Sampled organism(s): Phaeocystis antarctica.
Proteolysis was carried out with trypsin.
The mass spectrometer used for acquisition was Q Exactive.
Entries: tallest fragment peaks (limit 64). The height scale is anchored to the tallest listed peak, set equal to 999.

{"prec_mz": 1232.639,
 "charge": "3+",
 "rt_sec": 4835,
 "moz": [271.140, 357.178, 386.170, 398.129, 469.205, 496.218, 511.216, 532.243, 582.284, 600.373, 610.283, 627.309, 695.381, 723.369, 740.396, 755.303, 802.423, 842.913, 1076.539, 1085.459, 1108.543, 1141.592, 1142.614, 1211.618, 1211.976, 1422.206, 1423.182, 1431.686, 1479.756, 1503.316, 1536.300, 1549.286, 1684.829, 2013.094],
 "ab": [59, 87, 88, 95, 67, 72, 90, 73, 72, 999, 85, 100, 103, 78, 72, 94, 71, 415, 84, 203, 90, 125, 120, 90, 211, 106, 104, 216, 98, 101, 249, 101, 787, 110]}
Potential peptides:
* LQDNGVLLEGSLLKPSM(ox)TVPGVEC(cam)PDKSDPATIAK	0.90
Calculated mass: 3694.8798 Da | Intensity explained: 66% | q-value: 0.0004 | Organism: Phaeocystis antarctica | Precursor neutral mass: 3694.895 Da
Assigned peaks:
  271.140 int NGV
  357.178 b3
  386.170 int DNGV
  511.216 b5-NH3
  532.243 int PSM(ox)TV
  600.373 y6
  610.283 b6-NH3
  627.309 b6
  723.369 b7-NH3
  740.396 b7
  802.423 y8
  842.913 y16²⁺
  1076.539 y21-CH4SO²⁺
  1108.543 y21²⁺
  1142.614 y11
  1422.206 y27²⁺
  1431.686 y13
  1684.829 y16